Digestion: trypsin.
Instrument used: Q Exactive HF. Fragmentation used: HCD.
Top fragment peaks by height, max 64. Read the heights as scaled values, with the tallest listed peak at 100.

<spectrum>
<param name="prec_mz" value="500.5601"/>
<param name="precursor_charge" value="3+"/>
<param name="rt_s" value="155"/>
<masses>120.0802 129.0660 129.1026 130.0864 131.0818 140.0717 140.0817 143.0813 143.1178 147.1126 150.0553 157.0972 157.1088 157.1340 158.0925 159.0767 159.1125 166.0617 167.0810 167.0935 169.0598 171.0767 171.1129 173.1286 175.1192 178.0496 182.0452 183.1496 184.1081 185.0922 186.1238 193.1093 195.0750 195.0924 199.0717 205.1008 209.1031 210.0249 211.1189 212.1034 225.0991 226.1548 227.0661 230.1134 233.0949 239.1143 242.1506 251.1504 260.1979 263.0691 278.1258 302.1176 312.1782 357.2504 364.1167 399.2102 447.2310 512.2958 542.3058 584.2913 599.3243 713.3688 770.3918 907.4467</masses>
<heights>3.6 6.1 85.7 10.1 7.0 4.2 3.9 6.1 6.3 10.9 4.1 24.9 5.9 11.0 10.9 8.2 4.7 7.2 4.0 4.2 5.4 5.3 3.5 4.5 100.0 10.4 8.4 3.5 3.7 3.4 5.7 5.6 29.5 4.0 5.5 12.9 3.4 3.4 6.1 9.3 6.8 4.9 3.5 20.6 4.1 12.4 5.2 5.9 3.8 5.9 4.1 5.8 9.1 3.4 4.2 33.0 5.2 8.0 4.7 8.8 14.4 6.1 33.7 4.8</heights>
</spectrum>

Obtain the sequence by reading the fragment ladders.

The 3+ precursor ion, m/z 500.5601, has neutral mass 1498.658 Da.

y ions, from the C-terminus, starting at water plus a proton (19.018):
y1 175.1192: +156.1014 = R
y2 312.1782: +137.0590 = H
y3 399.2102: +87.0320 = S
y4 512.2958: +113.0856 = L/I
y5 599.3243: +87.0285 = S
y6 713.3688: +114.0445 = N
y7 770.3918: +57.0230 = G
y8 907.4467: +137.0549 = H
From: last y ion; to: whole peptide (MH+); difference: 592.22 = an unread stretch

The steps fix [gap 592.22]HGNSLSHR, where a mass stands for residues that they leave open. Any L could be I.

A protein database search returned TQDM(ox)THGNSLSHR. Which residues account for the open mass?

592.22 = TQDM(ox)T (calculated 592.216)
The whole peptide comes to 1498.658 Da, against 1498.658 measured.

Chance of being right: 0.99
Annotation: y1-H2O = 157.11, y1-NH3 = 158.09, y1 = 175.12, b2-H2O = 212.10, b2 = 230.11, y2 = 312.18, DM(ox)T internal = 364.12, y3 = 399.21, y4 = 512.30, y5 = 599.32, y6 = 713.37, y7 = 770.39, y8 = 907.45